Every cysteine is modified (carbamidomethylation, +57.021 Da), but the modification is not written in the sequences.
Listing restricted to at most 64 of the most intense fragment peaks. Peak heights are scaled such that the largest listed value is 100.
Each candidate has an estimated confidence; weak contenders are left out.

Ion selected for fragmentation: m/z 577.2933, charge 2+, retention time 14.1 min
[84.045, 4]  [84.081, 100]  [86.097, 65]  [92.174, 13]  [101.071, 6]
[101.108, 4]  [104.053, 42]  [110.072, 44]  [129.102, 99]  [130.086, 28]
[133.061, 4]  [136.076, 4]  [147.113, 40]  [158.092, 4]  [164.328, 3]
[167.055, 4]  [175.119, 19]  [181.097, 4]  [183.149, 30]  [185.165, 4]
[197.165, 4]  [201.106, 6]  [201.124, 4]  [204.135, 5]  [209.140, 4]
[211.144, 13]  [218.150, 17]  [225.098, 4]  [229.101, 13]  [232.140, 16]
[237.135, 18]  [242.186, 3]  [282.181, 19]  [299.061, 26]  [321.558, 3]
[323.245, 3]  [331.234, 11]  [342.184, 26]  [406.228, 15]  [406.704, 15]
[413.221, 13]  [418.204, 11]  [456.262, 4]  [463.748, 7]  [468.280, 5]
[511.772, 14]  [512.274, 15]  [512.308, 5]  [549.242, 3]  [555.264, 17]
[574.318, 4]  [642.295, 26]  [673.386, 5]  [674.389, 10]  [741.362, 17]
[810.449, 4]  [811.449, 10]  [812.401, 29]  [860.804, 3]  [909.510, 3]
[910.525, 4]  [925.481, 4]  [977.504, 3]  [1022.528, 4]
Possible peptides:
* MPIAVSHGEGR - 99%
PTMs: none
Chemical formula: C48H80N16O15S
Calculated monoisotopic mass: 1152.5710 Da
Mass error: +0.9 ppm
Share of listed intensity explained: 44%
Source protein: Phosphoribosylformylglycinamidine synthase (purL, B6EH08)
Position in protein: 1204-1214
Taxon: Aliivibrio salmonicida
Observed mass: 1152.572 Da
Stretches of unproven order: G8-E9
Fragment ions: 86.097 Imm-L/I; 110.072 Imm-H; 104.053 Imm-M; 812.401 y8; 342.184 b3; 642.295 y6; 175.119 y1; 282.181 internal PIA; 555.264 y5; 741.362 y7; 232.140 y2; 406.704 y8 2+; 512.274 y10 2+ isotope; 511.772 y10 2+; 229.101 b2; 413.221 b4; 418.204 y4; 201.106 a2; 468.280 internal PIAVS; 925.481 y9; 84.045 Imm-E-H2O; 158.092 y1-NH3; 1022.528 y10
Another precursor seems to contribute: KLVHVQDIAK [z=2] - 147.113 y1; 218.150 y2; 242.186 b2; 331.234 y3; 574.318 y5; 673.386 y6; 810.449 y7; 909.510 y8

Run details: Species sampled: Aliivibrio salmonicida LFI1238. Sample details: strain: LFI1238; medium: minimal medium with 1% beta-chitin as sole carbon source; time: mid-exponential phase. For digestion, trypsin was used. Fragmentation was carried out by HCD, with Q Exactive as the instrument.